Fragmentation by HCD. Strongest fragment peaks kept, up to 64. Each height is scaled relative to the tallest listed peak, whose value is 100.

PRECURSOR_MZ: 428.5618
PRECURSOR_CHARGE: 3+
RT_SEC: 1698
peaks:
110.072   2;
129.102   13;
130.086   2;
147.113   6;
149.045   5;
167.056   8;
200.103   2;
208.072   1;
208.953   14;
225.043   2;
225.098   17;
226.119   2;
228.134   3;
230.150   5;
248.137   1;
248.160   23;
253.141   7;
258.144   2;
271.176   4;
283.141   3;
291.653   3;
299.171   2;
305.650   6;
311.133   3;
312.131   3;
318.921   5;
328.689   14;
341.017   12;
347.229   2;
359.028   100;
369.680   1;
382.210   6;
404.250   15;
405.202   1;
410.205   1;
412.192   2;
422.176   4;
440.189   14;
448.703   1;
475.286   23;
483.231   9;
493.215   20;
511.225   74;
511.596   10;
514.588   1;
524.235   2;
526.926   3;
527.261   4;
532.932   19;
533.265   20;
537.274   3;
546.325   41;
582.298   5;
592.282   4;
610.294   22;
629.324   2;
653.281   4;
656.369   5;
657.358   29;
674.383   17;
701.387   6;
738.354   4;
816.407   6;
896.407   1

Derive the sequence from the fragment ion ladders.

The neutral mass is 1282.664 Da for the 3+ precursor at m/z 428.5618.

y ladder (C-terminus first), start = water + proton (19.018):
y1 147.113: +128.095 = K
y2 248.160: +101.047 = T
y3 347.229: +99.069 = V
y4 404.250: +57.021 = G
y5 475.286: +71.036 = A
y6 546.325: +71.039 = A
y7 674.383: +128.058 = Q
Last y ion to whole peptide (MH+): 609.29 = a gap, left open

The b series goes from the N-terminus, and its starting value is a proton (1.007):
b2 225.098: +224.091 = a gap that may be H + S (this step gives no order)
b3 312.131: +87.033 = S
b(n) 440.189: +128.058 = a gap that may be Q, or A + G (this step gives no order)
b(n) 511.225: +71.036 = A
b(n) 610.294: +99.069 = V
b(n) 738.354: +128.060 = Q

These steps get as far as [gap 224.091]S[gap 128.058]AVQAAGVTK, leaving the gaps open.

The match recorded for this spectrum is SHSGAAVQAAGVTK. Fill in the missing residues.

SH weighs 224.091, for the gap of 224.091.
GA weighs 128.059, for the gap of 128.058.
Whole peptide: calculated 1282.663 Da, measured 1282.664.

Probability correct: 99%
Assigned peaks: 147.113 y1, 248.160 y2, 347.229 y3, 404.250 y4, 475.286 y5, 546.325 y6, 674.383 y7, 225.098 b2, 312.131 b3, 440.189 b5, 511.225 b6, 610.294 b7, 305.650 b7^2+, 738.354 b8, 369.680 b8^2+, 405.202 b9^2+, 129.102 y1-18, 130.086 y1-17, 230.150 y2-18, 656.369 y7-18, 657.358 y7-17, 328.689 y7-18^2+, 422.176 b5-18, 493.215 b6-18, 592.282 b7-18, 412.192 a5, 483.231 a6, 582.298 a7, 200.103 internal-QA, 228.134 internal-VQ, 258.144 internal-GVT, 299.171 internal-AVQ, 110.072 H immonium